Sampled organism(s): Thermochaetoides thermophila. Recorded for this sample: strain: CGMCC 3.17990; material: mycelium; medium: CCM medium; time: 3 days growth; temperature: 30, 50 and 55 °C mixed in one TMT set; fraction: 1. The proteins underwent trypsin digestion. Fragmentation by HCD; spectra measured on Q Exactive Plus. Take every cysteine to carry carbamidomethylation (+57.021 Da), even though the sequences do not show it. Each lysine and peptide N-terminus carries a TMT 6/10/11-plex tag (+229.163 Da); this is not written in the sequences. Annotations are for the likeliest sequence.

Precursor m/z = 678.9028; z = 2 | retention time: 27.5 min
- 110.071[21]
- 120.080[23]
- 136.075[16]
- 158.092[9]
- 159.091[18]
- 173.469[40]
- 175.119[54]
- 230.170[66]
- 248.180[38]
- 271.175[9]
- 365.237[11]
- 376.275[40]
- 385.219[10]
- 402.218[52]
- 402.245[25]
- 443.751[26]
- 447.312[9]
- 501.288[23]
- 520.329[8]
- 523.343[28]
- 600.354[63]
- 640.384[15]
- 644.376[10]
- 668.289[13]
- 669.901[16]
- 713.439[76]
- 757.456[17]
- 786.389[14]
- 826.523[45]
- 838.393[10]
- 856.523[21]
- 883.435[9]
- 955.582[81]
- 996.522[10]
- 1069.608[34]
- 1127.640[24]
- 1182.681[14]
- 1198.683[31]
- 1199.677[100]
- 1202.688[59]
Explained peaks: y1 175.12, y3 402.25, y5 644.38, y6 757.46, y7 856.52, b2 402.22, b3 501.29, b4 600.35, b5 713.44, b6 826.52, b8 1069.61, b9 1182.68, y1-NH3 158.09, y2-NH3 271.18, y3-NH3 385.22, precursor-H2O^2+ 669.90, tag ion 230.17
ID: GDVVLLENLR - 99%
Modified residues: only the fixed ones | Formula: C57[13C]4H106N15[15N]O18 | Organism: Chaetomium thermophilum | Neutral mass: 1355.791 Da | Termini: one end was not made by the enzyme | Order not shown by the fragments: G1-D2